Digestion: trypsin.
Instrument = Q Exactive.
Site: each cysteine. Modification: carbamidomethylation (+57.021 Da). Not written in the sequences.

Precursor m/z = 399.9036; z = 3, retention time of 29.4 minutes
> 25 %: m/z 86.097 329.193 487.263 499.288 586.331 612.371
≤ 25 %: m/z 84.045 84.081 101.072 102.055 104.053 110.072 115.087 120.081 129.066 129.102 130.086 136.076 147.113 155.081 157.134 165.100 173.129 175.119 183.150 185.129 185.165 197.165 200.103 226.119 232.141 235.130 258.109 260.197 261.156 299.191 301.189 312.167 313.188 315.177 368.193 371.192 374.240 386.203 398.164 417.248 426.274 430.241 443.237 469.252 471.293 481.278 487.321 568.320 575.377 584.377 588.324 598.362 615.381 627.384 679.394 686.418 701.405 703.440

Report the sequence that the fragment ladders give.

The precursor has m/z 399.9036 and charge 3+, which gives a neutral mass of 1196.689 Da.

Reading from the C-terminal end, the y series starts at water plus a proton (19.018):
y1 175.119: +156.101 = R
y2 232.141: +57.022 = G
y3 329.193: +97.052 = P
y4 430.241: +101.048 = T
y5 487.263: +57.022 = G
y6 586.331: +99.068 = V
MH+ - last y ion: 611.37 = a gap, not read here

b-ion series, N-terminus onward, starting at 1.007 (a proton):
b? 386.203: +385.196 = a gap, not read here
b? 499.288: +113.085 = L/I
b? 612.371: +113.083 = L/I

Sequence with mass gaps: <385.196>LLVGTPGR. Each L may be isoleucine.

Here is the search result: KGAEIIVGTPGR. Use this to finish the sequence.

KGAE weighs 385.196, for the gap of 385.196.
Calculated mass 1196.688 Da; observed 1196.689 Da.

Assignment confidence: almost certain
Peak labels: 175.12 = y1 +R, 232.14 = y2 +G, 329.19 = y3 +P, 165.10 = y3++, 430.24 = y4 +T, 487.26 = y5 +G, 586.33 = y6 +V, 386.20 = b4, 499.29 = b5 +I, 612.37 = b6 +I, 312.17 = y3-NH3, 469.25 = y5-H2O, 235.13 = y5-H2O++, 568.32 = y6-H2O, 120.08 = b3-H2O++, 368.19 = b4-H2O, 481.28 = b5-H2O, 471.29 = a5, 584.38 = a6, 101.07 = GA-CO internal, 129.07 = GA internal, 155.08 = PG internal, 258.11 = GAE internal, 371.19 = GAEI internal, 84.05 = imm. E-H2O, 84.08 = imm. K-NH3, 86.10 = imm. L/I, 102.06 = imm. E
Another precursor seems to contribute: IAQILNK/2 at m/z 400.26, with 147.11 = y1, 185.13 = b2, 261.16 = y2, 313.19 = b3, 374.24 = y3, 426.27 = b4, 487.32 = y4, 615.38 = y5, 686.42 = y6